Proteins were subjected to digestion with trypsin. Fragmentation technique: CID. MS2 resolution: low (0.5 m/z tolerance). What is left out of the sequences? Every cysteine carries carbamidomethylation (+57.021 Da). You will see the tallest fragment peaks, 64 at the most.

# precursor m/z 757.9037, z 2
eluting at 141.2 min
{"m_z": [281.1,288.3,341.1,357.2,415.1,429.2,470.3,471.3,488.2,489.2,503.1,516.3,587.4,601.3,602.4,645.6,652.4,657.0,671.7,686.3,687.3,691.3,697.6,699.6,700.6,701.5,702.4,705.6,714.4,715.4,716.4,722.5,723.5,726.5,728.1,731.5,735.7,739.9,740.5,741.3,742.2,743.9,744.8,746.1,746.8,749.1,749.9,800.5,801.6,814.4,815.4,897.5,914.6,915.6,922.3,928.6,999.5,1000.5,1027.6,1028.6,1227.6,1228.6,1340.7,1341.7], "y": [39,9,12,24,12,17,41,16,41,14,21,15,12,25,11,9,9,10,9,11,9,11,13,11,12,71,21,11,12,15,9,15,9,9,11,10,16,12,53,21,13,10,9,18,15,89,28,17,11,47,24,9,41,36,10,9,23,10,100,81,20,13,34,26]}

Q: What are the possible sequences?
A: {"[Acetyl]-MNSIINVNADLIR": "99%"}

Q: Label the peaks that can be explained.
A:
y2: 288.3
y4: 516.3
y5: 587.4
y6: 701.5
y7: 800.5
y8: 914.6
y9: 1027.6
b4: 488.2
b5: 601.3
b6: 715.4
b7: 814.4
b8: 928.6
b9: 999.5
b12: 1340.7
y8-NH3: 897.5
b3-H2O: 357.2
b4-H2O: 470.3
b11 or y11: 1227.6
precursor-H2O 2+: 749.1
b4 M+1: 489.2
b5 M+1: 602.4
y6 M+1: 702.4
b6 M+1: 716.4
y7 M+1: 801.6
b7 M+1: 815.4
b9 M+1: 1000.5
y9 M+1: 1028.6

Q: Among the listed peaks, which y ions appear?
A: y2, y4, y5, y6, y7, y8 and y9.